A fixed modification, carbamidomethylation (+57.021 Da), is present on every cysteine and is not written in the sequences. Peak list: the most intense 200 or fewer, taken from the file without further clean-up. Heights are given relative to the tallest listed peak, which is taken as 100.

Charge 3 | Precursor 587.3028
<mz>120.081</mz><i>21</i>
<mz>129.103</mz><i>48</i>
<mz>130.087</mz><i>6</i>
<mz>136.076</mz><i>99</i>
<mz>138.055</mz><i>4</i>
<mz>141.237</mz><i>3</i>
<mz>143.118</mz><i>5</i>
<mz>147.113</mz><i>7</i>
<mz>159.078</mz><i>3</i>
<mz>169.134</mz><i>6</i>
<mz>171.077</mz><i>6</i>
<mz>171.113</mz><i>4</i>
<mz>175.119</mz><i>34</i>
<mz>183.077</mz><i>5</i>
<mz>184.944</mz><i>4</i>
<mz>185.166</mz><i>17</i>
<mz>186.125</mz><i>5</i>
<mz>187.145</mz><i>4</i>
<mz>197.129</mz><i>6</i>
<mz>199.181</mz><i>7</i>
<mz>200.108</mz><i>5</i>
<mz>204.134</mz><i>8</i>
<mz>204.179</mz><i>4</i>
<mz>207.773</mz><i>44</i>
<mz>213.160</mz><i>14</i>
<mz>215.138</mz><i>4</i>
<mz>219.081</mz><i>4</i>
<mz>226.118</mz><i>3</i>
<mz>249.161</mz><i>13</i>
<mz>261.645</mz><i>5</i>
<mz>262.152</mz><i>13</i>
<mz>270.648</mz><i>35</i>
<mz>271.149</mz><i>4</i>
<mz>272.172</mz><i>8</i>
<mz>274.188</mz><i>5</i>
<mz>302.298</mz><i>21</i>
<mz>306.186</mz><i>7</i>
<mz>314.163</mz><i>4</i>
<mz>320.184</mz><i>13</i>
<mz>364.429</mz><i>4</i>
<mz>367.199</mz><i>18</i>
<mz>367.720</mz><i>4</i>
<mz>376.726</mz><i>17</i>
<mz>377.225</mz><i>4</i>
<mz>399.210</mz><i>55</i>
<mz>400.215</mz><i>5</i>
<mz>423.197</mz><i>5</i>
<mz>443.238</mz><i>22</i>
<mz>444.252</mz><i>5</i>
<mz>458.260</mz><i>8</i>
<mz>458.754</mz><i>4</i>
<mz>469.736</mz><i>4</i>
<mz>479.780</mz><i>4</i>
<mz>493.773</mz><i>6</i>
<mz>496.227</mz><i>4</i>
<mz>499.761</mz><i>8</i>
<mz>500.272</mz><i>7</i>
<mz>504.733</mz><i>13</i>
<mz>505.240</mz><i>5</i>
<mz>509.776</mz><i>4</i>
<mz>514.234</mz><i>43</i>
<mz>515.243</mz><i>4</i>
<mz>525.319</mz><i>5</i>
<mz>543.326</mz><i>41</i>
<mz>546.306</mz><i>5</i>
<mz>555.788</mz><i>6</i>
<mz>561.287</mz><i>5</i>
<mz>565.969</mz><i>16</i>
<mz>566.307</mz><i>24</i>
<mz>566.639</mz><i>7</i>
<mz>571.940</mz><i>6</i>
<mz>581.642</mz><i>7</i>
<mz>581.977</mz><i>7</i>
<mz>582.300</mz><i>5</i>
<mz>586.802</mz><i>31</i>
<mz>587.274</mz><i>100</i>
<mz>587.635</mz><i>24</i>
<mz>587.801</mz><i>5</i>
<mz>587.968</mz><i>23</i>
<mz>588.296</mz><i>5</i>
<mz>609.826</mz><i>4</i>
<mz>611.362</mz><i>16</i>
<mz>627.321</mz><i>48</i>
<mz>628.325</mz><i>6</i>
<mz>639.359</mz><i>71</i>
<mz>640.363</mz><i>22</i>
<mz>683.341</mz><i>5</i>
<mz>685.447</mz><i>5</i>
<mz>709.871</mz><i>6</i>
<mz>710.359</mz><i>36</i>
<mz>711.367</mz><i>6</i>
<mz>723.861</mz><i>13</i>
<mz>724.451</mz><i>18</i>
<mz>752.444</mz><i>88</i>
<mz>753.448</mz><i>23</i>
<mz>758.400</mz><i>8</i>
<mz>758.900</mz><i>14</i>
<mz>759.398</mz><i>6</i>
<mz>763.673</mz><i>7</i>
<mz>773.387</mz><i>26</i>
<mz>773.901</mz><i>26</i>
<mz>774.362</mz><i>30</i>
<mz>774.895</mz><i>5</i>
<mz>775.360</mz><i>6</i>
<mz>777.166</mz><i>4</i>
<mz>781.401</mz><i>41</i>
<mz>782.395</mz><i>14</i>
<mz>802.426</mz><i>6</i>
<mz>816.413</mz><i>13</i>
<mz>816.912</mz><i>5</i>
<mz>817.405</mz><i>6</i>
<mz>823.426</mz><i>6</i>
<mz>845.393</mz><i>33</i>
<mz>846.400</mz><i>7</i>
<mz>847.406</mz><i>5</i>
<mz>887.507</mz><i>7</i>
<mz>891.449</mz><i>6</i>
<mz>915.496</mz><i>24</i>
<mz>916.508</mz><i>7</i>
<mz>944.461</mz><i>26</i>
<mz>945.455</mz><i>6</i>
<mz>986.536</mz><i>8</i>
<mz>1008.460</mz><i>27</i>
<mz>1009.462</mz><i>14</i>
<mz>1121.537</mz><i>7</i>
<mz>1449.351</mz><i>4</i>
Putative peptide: GRQTPVLYAM[+15.9949]LDHSR
How sure: very strong, 99%
Elemental formula: C75H122N24O23S | Calculated monoisotopic mass: 1758.8835 Da | Mass error: +1.7 ppm | Residues the ladder does not order: G1-R2
Labelled peaks: 136.076 immonium Y, 169.134 int(PV-CO), 175.119 y1, 185.166 int(VL-CO), 197.129 int(PV), 200.108 y3²⁺, 213.160 int(VL), 219.081 int(AM[+15.9949]), 261.645 b5-H2O²⁺, 262.152 y2, 270.648 b5²⁺, 271.149 b5²⁺ 13C, 314.163 y5²⁺, 320.184 b6²⁺, 367.720 b7-H2O²⁺, 376.726 b7²⁺, 377.225 b7²⁺ 13C, 399.210 y3, 400.215 y3 13C, 423.197 y7²⁺, 443.238 b4, 458.260 b8²⁺, 493.773 b9²⁺, 496.227 y4-H2O, 504.733 y8²⁺, 514.234 y4, 565.969 precursor-CH4SO³⁺, 566.307 precursor-CH4SO³⁺ 13C, 566.639 precursor-CH4SO³⁺ 13C2, 611.362 a6, 627.321 y5, 628.325 y5 13C, 639.359 b6, 640.363 b6 13C, 709.871 y12²⁺, 710.359 y6-CH4SO, 711.367 y6-CH4SO 13C, 724.451 a7, 752.444 b7, 753.448 b7 13C, 773.901 y13²⁺, 774.362 y6, 775.360 y6 13C, 781.401 y7-CH4SO, 845.393 y7, 846.400 y7 13C, 847.406 y7 13C2, 887.507 a8, 915.496 b8, 944.461 y8-CH4SO, 986.536 b9, 1008.460 y8, 1009.462 y8 13C, 1121.537 y9

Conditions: Sample source (organism): Homo sapiens. Experimental condition: material: sural nerve. The digestion used trypsin. Fragment spectra were generated by HCD and measured on Q Exactive HF.